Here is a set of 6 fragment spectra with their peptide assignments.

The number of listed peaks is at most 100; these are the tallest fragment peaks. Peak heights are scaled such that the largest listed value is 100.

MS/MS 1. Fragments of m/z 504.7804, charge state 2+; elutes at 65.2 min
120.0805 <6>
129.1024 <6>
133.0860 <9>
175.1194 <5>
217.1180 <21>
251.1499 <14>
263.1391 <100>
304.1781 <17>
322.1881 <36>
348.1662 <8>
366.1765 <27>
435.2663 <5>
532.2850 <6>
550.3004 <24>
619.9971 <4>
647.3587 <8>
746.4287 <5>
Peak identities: 263.1391 y2, 322.1881 b3, 435.2663 b4, 550.3004 b5, 647.3587 b6, 746.4287 b7, 304.1781 b3-H2O, 532.2850 b5-H2O, 251.1499 int IH, 366.1765 int HLD, 120.0805 immonium F
First choice: AIHLDPVPF
Conf.: 99%
Other candidates: -

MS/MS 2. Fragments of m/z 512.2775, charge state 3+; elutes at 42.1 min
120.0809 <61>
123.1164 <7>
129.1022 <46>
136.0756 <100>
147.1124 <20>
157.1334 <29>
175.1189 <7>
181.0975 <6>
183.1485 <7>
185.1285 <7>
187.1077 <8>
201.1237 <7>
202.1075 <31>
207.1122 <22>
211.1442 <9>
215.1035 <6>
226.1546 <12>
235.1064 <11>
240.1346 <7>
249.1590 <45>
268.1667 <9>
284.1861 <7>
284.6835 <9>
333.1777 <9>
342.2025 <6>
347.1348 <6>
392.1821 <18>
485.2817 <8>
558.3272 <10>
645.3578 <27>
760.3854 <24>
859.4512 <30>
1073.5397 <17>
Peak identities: 147.1124 y1, 333.1777 y3, 558.3272 y5, 645.3578 y6, 760.3854 y7, 859.4512 y8, 185.1285 b2, 1073.5397 b10, 129.1022 y1-H2O, 187.1077 y2-NH3, 157.1334 a2, 207.1122 int AY-CO, 215.1035 int DV, 226.1546 int PK, 235.1064 int AY, 392.1821 int YID, 136.0756 immonium Y
First choice: IAYIDVVDSPKEGK isolated at M+1
Conf.: 99%
Other candidates: -

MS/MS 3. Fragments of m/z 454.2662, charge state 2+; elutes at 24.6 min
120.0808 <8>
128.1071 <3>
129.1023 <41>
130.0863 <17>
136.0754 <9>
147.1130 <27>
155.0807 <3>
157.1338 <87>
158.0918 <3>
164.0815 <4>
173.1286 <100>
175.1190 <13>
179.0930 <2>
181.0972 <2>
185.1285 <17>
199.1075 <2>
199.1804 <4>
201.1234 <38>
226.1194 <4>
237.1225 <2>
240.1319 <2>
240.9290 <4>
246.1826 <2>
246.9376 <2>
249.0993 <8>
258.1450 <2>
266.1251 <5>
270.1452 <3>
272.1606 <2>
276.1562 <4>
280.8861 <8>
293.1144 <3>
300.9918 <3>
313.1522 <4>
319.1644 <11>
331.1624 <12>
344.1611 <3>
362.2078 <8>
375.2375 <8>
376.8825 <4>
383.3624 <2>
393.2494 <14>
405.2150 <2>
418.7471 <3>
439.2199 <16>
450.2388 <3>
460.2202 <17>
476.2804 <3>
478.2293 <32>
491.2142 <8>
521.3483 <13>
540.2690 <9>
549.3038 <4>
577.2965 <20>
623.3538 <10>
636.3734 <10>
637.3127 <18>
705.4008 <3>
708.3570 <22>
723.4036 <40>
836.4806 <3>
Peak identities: 147.1130 y1, 246.1826 y2, 393.2494 y3, 521.3483 y4, 636.3734 y5, 723.4036 y6, 362.2078 y6++, 836.4806 y7, 418.7471 y7++, 185.1285 b2, 272.1606 b3, 258.1450 b5++, 129.1023 y1-H2O, 130.0863 y1-NH3, 375.2375 y3-H2O, 157.1338 a2, 313.1522 int SDK-H2O, 331.1624 int SDK, 478.2293 int SDKF, 120.0808 immonium F
First choice: ALSDKFVK
Conf.: 99%
Other candidates: -

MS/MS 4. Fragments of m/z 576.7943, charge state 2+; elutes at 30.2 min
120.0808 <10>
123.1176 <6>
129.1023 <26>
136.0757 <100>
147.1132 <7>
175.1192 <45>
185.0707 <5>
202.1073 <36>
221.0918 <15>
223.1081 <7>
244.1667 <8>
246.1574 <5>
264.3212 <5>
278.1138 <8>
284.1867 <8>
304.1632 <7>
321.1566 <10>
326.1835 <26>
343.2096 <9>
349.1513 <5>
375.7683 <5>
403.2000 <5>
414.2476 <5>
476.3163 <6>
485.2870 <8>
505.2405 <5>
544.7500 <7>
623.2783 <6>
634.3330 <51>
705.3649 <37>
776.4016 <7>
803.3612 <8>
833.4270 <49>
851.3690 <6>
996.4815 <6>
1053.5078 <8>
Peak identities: 175.1192 y1, 246.1574 y2, 343.2096 y3, 414.2476 y4, 634.3330 y6, 705.3649 y7, 776.4016 y8, 833.4270 y9, 996.4815 y10, 1053.5078 y11, 326.1835 y3-NH3, 129.1023 a2, 221.0918 int GY, 278.1138 int GYG, 349.1513 int GYGA, 403.2000 int YAPA, 136.0757 immonium Y
First choice: VGYGAAGYAPAR
Conf.: 99%
Other candidates: -

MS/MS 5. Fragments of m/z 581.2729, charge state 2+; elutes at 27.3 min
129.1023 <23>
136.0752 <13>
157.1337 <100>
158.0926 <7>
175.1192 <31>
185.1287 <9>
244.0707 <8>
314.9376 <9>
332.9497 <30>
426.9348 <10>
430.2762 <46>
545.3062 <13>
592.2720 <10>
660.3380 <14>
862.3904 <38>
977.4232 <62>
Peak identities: 175.1192 y1, 430.2762 y4, 545.3062 y5, 660.3380 y6, 862.3904 y8, 977.4232 y9, 185.1287 b2, 158.0926 y1-NH3, 157.1337 a2
First choice: AIDSDDDGVVR
Conf.: 99%
Other candidates: -

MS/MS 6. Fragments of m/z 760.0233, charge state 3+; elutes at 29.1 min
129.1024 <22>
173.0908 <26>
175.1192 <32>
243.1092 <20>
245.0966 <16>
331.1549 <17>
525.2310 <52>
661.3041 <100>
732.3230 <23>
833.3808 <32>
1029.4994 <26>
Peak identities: 243.1092 y2, 661.3041 y6, 331.1549 y6++, 525.2310 y10++, 173.0908 b2, 732.3230 b7, 833.3808 b8, 1029.4994 b10, 245.0966 int PM(ox)
First choice: TATSFHSTPVLSPM(ox)GSPPHSHS
Conf.: 90%
Other candidates: -

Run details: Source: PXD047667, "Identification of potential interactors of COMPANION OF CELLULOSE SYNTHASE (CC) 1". Taxon: Arabidopsis thaliana. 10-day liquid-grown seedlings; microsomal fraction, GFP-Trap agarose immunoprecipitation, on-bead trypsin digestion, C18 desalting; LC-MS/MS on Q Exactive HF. Recorded for this sample: material: seedlings; time: 10 days growth; medium: liquid half-strength Murashige and Skoog with 1% sucrose; extract: microsomal fraction, anti-GFP immunoprecipitation. The protease used was trypsin. Setup: Q Exactive HF, HCD.